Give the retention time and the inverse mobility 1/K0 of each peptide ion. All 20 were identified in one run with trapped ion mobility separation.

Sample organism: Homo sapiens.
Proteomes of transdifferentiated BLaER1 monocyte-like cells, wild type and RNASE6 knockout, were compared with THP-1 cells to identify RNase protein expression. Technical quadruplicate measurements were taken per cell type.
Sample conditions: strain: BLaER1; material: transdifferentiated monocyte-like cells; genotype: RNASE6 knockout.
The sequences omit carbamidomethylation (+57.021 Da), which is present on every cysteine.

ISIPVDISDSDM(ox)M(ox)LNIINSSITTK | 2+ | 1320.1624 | 84.9 min | 1.362
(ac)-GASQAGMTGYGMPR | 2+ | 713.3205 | 33.9 min | 1.041
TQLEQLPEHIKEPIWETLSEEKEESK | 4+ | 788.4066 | 69.6 min | 1.017
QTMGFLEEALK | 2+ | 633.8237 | 71.1 min | 0.922
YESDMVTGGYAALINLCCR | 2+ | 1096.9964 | 82.0 min | 1.204
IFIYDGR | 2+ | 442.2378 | 39.8 min | 0.801
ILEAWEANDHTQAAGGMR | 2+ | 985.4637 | 41.6 min | 1.177
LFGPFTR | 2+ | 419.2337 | 50.9 min | 0.767
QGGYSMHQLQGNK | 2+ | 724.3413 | 12.6 min | 0.959
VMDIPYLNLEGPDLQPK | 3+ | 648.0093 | 85.2 min | 0.880
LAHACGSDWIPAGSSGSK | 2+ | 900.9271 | 30.9 min | 1.075
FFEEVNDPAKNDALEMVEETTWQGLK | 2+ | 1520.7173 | 86.4 min | 1.439
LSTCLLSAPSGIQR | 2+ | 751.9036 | 56.7 min | 1.000
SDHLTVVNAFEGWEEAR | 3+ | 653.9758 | 73.2 min | 0.826
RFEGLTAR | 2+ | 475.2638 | 12.8 min | 0.833
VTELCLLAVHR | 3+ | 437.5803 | 51.2 min | 0.735
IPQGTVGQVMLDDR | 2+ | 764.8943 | 50.9 min | 1.005
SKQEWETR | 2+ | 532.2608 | 6.8 min | 0.865
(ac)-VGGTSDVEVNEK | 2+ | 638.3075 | 23.2 min | 0.917
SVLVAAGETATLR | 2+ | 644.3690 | 44.9 min | 0.939